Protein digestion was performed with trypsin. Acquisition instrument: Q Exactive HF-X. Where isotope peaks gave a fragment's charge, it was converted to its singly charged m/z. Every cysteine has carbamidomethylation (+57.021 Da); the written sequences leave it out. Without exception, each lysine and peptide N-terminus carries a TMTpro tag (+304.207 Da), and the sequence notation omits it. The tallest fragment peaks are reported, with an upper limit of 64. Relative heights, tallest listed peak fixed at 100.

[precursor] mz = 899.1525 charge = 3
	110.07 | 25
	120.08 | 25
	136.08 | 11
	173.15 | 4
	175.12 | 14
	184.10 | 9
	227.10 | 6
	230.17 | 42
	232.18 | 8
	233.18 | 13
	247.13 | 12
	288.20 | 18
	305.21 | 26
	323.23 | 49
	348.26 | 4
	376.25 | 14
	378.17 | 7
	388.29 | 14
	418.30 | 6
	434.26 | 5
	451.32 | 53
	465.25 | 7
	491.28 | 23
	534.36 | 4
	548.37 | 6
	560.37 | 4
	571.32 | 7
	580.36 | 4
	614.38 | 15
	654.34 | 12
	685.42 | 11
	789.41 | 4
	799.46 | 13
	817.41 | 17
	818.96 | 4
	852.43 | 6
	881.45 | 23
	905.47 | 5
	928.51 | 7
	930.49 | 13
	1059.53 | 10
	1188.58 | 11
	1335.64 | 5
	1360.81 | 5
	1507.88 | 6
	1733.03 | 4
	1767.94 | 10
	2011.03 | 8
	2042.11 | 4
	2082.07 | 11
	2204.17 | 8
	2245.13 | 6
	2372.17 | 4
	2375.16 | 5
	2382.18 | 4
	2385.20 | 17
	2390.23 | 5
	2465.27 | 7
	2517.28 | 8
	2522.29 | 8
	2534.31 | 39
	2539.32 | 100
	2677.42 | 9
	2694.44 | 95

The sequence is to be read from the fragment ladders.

Precursor at m/z 899.1525 and 3+, hence neutral mass 2694.436 Da.

y ions in order from the C-terminus, measured from water plus a proton (19.018):
y1 451.32: +432.30 = K(+304.21)
y2 614.38: +163.06 = Y
y3 685.42: +71.04 = A
y4 799.46: +114.04 = N
y5 928.51: +129.05 = E
y6 1360.81: +432.30 = K(+304.21)
y7 1507.88: +147.07 = F
y? 2042.11: +534.23 = residues left unassigned
Last y -> MH+ (whole peptide): 653.33 = a gap that may be W + Y, after taking off the terminal +304.21 (this step gives no order)

Reading from the N-terminal end, the b series starts at a proton (1.007):
b1 376.25: +375.24 = A with the terminal +304.21
b2 491.28: +115.03 = D
b3 654.34: +163.06 = Y
b4 817.41: +163.07 = Y
b5 930.49: +113.08 = L/I
b6 1059.53: +129.04 = E
b7 1188.58: +129.05 = E
b8 1335.64: +147.06 = F
b9 1767.94: +432.30 = K(+304.21)
b11 2011.03: +243.09 = a gap that may be D + Q, or E + N, or G + W (this step gives no order)
b12 2082.07: +71.04 = A
b13 2245.13: +163.06 = Y
From the final b ion to the whole peptide (MH+ minus water): 432.30 = K(+304.21)

The sequence assigned to this spectrum is ADYYLEEFKENAYK, and its computed mass is 2694.436 Da. Telling L from I takes more than these masses.

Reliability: very high, 99%
Peak identities: 120.08 -> imm(F), 136.08 -> imm(Y), 305.21 -> whole tag, 348.26 -> a1, 376.25 -> b1, 451.32 -> y1, 491.28 -> b2, 614.38 -> y2, 654.34 -> b3, 685.42 -> y3, 789.41 -> a4, 799.46 -> y4, 817.41 -> b4, 818.96 -> y8++, 928.51 -> y5, 930.49 -> b5, 1059.53 -> b6, 1188.58 -> b7, 1335.64 -> b8, 1360.81 -> y6, 1507.88 -> y7, 1767.94 -> b9, 2011.03 -> b11, 2042.11 -> y11, 2082.07 -> b12, 2245.13 -> b13